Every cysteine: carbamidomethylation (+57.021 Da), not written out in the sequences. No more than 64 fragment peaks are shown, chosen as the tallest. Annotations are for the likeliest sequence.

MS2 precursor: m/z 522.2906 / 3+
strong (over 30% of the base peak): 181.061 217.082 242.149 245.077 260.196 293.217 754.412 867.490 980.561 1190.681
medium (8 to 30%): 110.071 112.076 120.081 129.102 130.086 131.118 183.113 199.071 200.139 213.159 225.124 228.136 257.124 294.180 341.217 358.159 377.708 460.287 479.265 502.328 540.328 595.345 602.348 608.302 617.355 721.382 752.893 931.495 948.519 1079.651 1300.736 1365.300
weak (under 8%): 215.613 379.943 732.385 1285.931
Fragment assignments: y2 +LK = 260.196 | y4 +LE = 502.328 | y5 +D = 617.355 | y6 +H = 754.412 | y6++ = 377.708 | y7 +L = 867.490 | y8 +L = 980.561 | y9 +V = 1079.651 | y9++ = 540.328 | b2 +DE = 245.077 | b3 +L = 358.159 | b8 = 948.519 | y1-H2O = 129.102 | y1-NH3 = 130.086 | y10-NH3 = 1190.681 | y10-H2O++ = 595.345 | b8-NH3 = 931.495 | a2 = 217.082 | internal QV-CO = 200.139 | internal VL = 213.159 | internal QV = 228.136 | internal LQ = 242.149 | internal LQV = 341.217 | internal LLHD = 479.265 | imm(H) = 110.071
Top hit: DELQVLLHDLELK
Confidence: 99%
PTMs: none
Chemical formula: C70H117N17O23
Calculated monoisotopic mass: 1563.8508 Da
Mass error: -0.5 ppm
Explained intensity: 67%
Bond coverage: 9 of 12
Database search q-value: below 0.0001
Protein: Sad1 and UNC84 domain containing 1 (Sun1, A0A8I6A5F2)
Location: 705-717
Organism: Rattus norvegicus
Residues whose order the peaks leave open: D1-E2, L10-E11, L12-K13

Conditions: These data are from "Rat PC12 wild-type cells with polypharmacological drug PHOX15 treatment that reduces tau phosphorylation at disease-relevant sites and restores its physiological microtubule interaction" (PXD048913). Sample source (organism): Rattus norvegicus. Digestion protease: trypsin. What were the spectra measured on? Q Exactive.